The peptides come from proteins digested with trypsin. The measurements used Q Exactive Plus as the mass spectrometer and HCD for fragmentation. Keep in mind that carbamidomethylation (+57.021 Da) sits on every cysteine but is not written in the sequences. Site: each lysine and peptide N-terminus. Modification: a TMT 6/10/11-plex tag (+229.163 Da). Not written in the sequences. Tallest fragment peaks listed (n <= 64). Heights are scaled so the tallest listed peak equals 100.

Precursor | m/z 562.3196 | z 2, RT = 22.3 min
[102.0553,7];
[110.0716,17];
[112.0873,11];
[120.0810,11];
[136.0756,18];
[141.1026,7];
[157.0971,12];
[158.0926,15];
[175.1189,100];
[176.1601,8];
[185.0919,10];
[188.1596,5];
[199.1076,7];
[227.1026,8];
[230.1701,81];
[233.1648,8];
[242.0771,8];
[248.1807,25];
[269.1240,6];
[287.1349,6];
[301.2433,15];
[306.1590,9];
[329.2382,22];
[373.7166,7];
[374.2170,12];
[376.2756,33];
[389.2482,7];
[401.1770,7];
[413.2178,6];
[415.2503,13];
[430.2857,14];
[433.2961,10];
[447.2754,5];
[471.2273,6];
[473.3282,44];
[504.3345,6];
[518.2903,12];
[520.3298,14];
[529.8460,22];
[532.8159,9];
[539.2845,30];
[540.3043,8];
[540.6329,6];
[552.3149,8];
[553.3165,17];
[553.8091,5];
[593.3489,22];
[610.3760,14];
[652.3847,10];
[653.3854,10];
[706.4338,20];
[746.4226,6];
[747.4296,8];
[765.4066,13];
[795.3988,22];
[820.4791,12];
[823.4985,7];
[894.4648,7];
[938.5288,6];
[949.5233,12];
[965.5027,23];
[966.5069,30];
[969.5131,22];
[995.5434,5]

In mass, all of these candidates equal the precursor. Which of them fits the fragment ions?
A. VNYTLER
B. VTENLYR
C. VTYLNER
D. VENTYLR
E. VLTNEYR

C, peptide VTYLNER. For the b and y ions, the match counts are 6 for A, 5 for B, 8 for C, 5 for D and 4 for E.

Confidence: 99%
Fragment matches: Imm-E = 102.0553; Imm-R-NH3 = 112.0873; Imm-Y = 136.0756; y(1)-NH3 = 158.0926; y(1) = 175.1189; tag ion = 230.1701; y(2)-NH3 = 287.1349; a(1) = 301.2433; b(1) = 329.2382; y(3)-NH3 = 401.1770; b(2) = 430.2857; precursor-H2O++ = 553.3165; precursor-NH3++ = 553.8091; b(3) = 593.3489; b(4) = 706.4338; y(6) = 795.3988; b(5) = 820.4791; b(6) = 949.5233